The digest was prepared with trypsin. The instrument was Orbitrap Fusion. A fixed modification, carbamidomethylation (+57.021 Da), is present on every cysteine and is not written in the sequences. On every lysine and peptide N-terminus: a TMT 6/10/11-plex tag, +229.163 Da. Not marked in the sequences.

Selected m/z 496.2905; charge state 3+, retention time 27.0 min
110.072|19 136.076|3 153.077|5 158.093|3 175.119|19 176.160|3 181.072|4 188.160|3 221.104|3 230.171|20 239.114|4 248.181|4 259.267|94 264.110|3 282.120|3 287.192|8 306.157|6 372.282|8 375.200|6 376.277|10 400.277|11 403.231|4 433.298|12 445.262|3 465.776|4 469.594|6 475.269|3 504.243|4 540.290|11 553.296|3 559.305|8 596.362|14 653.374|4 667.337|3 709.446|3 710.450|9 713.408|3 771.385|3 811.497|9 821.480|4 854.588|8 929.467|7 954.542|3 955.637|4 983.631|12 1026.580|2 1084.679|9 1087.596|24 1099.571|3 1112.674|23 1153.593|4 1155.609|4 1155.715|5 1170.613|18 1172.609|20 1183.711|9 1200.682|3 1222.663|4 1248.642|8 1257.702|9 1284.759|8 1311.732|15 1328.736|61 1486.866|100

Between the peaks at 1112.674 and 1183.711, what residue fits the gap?
The gap equals 71.037 and corresponds to alanine (A), which has a residue mass of 71.037.

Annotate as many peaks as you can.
{"158.093": "y1-NH3", "175.119": "y1", "230.171": "tag ion", "287.192": "b1", "372.282": "a2", "375.200": "y3", "400.277": "b2", "504.243": "y4", "854.588": "b4", "955.637": "a5", "983.631": "b5", "1084.679": "a6", "1087.596": "y7", "1112.674": "b6", "1155.715": "a7", "1183.711": "b7", "1200.682": "y8", "1486.866": "precursor"}

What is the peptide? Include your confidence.
1) GIPKEEAER [0.99]

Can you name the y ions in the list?
y1, y3, y4, y7 and y8.

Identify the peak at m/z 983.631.
Peak at m/z 983.631, assigned b5: the first 5 residues (GIPKE), charge 1+.

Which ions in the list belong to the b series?
b1, b2, b4, b5, b6 and b7.

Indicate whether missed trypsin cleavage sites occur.
Yes, 1; the enzyme did not cut after K4.